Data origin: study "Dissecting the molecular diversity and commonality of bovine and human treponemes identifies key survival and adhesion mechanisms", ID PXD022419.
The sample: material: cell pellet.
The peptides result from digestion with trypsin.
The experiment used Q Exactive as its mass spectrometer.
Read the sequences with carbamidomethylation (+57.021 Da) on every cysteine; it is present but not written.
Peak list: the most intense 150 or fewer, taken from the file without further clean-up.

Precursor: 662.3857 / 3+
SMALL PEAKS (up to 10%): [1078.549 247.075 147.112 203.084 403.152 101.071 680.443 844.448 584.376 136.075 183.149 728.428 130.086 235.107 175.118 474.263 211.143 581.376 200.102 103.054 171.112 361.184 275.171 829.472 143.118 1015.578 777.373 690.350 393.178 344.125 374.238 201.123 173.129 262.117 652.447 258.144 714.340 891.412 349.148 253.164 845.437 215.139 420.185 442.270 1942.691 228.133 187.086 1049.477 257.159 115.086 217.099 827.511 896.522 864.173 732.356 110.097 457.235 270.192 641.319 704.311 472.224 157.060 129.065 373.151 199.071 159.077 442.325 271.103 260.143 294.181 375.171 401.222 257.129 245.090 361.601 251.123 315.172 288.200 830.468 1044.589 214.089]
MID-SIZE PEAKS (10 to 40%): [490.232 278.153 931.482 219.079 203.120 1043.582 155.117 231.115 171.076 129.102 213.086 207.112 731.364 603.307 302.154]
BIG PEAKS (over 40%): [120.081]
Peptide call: IRPLTVFSELTGSPIVQK (0.99)
Mods: none; Formula: C91H153N23O26; Monoisotopic mass: 1984.1357 Da; Mass error: -0.2 ppm; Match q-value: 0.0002; From protein: FAD-binding PCMH-type domain-containing protein (HMPREF9195_01261, A0AA87NS94); Residues whose order the peaks leave open: I1-R2, P3-T5, S8-E9, G12-S13, P14-I15
Annotation: 147.112 [y1] | 275.171 [y2] | 374.238 [y3] | 584.376 [y5] | 728.428 [y7] | 829.472 [y8] | 270.192 [b2] | 581.376 [b5] | 680.443 [b6] | 827.511 [b7] | 1043.582 [b9] | 129.102 [y1-H2O] | 130.086 [y1-NH3] | 257.159 [y2-H2O] | 258.144 [y2-NH3] | 253.164 [b2-NH3] | 175.118 [b3-H2O^2] | 652.447 [a6] | 101.071 [imm(Q)] | 120.081 [imm(F)] | 830.468 [y8 M+1] | 1044.589 [b9 M+1]
Looks chimeric with: VMAVNSFAQFNSSLPDMK, 3+, precursor 662.65. Ions: 231.115 [b2] | 278.153 [y2] | 302.154 [b3] | 393.178 [y3] | 401.222 [b4] | 490.232 [y4] | 690.350 [y6] | 777.373 [y7]